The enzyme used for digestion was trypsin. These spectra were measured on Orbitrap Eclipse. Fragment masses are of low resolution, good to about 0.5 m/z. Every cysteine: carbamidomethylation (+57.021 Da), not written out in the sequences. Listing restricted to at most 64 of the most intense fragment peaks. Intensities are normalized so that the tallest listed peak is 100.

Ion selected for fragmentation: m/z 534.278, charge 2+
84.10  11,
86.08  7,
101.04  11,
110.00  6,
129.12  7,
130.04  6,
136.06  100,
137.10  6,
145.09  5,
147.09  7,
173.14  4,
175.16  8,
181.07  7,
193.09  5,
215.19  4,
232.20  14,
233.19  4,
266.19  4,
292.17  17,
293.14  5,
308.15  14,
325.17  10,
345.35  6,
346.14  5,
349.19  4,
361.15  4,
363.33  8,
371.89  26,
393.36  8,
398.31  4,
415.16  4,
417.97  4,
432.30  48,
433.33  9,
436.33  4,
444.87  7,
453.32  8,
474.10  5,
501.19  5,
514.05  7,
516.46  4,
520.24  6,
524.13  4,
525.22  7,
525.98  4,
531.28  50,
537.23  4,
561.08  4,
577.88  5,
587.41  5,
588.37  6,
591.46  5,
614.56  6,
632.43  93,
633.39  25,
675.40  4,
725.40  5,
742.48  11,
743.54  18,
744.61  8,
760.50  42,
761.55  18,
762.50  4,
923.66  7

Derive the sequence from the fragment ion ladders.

Neutral mass 1066.541 Da (precursor m/z 534.278, 2+).

We read the y series from the C-terminus, starting from water plus a proton (19.018):
y1 175.16: +156.14 = R
y2 232.20: +57.04 = G
y3 345.35: +113.15 = L/I
y4 432.30: +86.95 = S
y5 531.28: +98.98 = V
y6 632.43: +101.15 = T
y7 760.50: +128.07 = K/Q
y8 923.66: +163.16 = Y
MH+ - last y ion: 143.89 = possibly G + S (order not shown)

b ladder, starting at 1.007 for a proton, read from the N-terminus:
b2 145.09: +144.08 = possibly G + S (order not shown)
b3 308.15: +163.06 = Y
b4 436.33: +128.18 = K/Q
b5 537.23: +100.90 = T

Partial sequence: <144.08>Y(K/Q)TVSLGR. Leu and Ile weigh the same, so both are written L.

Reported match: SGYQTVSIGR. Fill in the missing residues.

144.08 Da is SG, whose residues add up to 144.053.
Peptide mass: 1066.541 Da (calculated).

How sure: confident
Fragment assignments: 175.16 -> y1, 232.20 -> y2, 345.35 -> y3, 432.30 -> y4, 531.28 -> y5, 266.19 -> y5²⁺, 632.43 -> y6, 760.50 -> y7, 923.66 -> y8, 145.09 -> b2, 308.15 -> b3, 436.33 -> b4, 537.23 -> b5, 215.19 -> y2-NH3, 742.48 -> y7-H2O, 743.54 -> y7-NH3, 371.89 -> y7-H2O²⁺, 520.24 -> b5-NH3, 86.08 -> L/I immonium, 136.06 -> Y immonium, 433.33 -> y4+i, 633.39 -> y6+i, 744.61 -> y7-NH3+i, 761.55 -> y7+i